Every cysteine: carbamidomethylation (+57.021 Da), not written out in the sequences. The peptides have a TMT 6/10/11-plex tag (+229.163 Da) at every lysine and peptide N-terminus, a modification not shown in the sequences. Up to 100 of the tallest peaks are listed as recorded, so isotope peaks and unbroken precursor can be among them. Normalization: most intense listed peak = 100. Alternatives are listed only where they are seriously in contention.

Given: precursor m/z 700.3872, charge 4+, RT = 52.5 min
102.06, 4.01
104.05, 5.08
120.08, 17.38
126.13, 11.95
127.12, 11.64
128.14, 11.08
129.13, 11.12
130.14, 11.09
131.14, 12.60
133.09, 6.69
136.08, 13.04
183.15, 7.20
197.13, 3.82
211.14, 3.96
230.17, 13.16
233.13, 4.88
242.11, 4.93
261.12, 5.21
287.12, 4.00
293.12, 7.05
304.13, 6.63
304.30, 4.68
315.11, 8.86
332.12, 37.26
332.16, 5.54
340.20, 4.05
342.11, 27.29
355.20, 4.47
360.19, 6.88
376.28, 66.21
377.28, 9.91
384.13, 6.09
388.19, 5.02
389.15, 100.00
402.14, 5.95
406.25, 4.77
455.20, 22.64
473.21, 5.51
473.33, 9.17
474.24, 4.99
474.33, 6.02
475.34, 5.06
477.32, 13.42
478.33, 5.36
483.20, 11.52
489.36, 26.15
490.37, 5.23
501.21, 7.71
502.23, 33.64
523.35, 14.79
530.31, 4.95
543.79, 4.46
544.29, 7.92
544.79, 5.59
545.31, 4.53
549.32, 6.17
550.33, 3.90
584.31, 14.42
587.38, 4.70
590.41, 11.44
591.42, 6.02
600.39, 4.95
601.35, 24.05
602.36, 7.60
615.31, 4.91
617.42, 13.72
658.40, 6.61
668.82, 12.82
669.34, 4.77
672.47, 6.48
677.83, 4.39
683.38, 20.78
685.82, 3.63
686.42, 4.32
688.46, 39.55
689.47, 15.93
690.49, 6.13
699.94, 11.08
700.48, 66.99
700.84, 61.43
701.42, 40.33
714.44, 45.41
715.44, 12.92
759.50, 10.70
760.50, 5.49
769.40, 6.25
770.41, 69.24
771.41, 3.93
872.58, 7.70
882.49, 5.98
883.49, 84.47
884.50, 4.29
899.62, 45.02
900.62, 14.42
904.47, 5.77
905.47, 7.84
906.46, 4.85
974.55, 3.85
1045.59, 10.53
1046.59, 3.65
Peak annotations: {"102.06": "E immonium", "104.05": "M immonium", "120.08": "F immonium", "126.13": "reporter", "127.12": "reporter", "128.14": "reporter", "129.13": "reporter", "130.14": "reporter", "131.14": "reporter", "136.08": "Y immonium", "230.17": "cleaved tag", "332.16": "int(PYA)", "376.28": "y1", "377.28": "y1 isotope", "489.36": "y2", "530.31": "b3", "600.39": "y3-NH3", "601.35": "b4", "602.36": "b4 isotope", "617.42": "y3", "688.46": "y4", "689.47": "y4 isotope", "714.44": "b5", "715.44": "b5 isotope", "759.50": "y5", "760.50": "y5 isotope", "872.58": "y6", "904.47": "y15-NH3++", "974.55": "b7", "1045.59": "b8", "1046.59": "b8 isotope"}
Leading candidate: AQTALPYAMNSEFSSVLAAQLK - almost certain, 99%
PTMs: only the fixed ones
Molecular formula: C120[13C]8H206N28[15N]2O37S
Calculated mass: 2797.5090 Da
Error: +3.8 ppm
Bond coverage: 11 of 21
Observed mass: 2797.520 Da

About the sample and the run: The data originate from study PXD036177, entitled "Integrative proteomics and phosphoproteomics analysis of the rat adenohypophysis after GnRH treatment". The sample was sourced from Rattus norvegicus. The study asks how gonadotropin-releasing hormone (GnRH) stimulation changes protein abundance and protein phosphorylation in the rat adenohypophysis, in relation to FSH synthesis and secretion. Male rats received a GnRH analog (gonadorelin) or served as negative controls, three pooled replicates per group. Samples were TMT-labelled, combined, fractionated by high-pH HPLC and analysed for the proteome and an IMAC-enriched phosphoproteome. Experimental condition: material: adenohypophysis; multiplexed conditions: negative control and GnRH (gonadorelin) treated. Protease used: trypsin. Fragmentation: HCD; instrument: Q Exactive HF.